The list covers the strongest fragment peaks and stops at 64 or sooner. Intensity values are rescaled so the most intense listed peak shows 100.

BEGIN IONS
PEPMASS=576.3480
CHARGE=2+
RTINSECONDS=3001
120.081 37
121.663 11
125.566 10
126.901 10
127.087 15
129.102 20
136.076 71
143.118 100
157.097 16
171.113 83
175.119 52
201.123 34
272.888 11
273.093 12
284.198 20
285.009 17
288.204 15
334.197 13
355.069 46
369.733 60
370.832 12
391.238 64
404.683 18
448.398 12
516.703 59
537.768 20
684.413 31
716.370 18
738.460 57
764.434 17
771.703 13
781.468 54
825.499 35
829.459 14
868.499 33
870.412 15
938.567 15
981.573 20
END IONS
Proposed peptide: AVLSPPK(carb)IQR [90%]
Modified residues: carbamylation on K7; Monoisotopic mass: 1150.6822 Da; Matched intensity: 43%; Cleavages seen: 5 of 9; Order not shown by the fragments: A1-V2, P6-Q9
Assigned peaks: 143.118: a_2, 171.113: b_2, 175.119: y_1, 201.123: int(LS), 284.198: b_3, 334.197: y_5-NH3^2, 391.238: y_6^2, 684.413: y_5, 764.434: y_6-NH3, 781.468: y_6, 868.499: y_7

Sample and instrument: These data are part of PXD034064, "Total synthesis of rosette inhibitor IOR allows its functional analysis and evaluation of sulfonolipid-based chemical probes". Digest: trypsin.